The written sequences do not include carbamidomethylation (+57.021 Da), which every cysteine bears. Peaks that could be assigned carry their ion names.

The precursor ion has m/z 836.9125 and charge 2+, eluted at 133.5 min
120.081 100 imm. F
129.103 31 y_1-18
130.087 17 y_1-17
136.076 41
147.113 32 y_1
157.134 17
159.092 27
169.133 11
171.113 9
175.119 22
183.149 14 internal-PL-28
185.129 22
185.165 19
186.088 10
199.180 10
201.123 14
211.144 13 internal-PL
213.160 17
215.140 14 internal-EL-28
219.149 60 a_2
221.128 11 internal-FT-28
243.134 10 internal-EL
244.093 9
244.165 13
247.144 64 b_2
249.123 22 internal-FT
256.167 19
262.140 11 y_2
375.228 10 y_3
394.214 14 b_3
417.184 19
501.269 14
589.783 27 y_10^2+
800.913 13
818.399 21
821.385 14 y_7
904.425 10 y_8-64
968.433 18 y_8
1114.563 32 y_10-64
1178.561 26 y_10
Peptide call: VFFTPLM(+15.99)TSEELDK
Estimated confidence: confident
Close rivals: none
Mods: oxidation on M7
Elemental formula: C76H117N15O25S
Calculated mass: 1671.8066 Da
Matched intensity: 63%
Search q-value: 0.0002
Order taken from the database: V1-F2, P5-L6, T8-E11

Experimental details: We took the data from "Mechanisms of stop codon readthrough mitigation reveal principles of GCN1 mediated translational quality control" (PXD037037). Species listed for the study: Caenorhabditis elegans and Homo sapiens. The peptides result from digestion with trypsin. Run on Q Exactive HF, fragmented with HCD.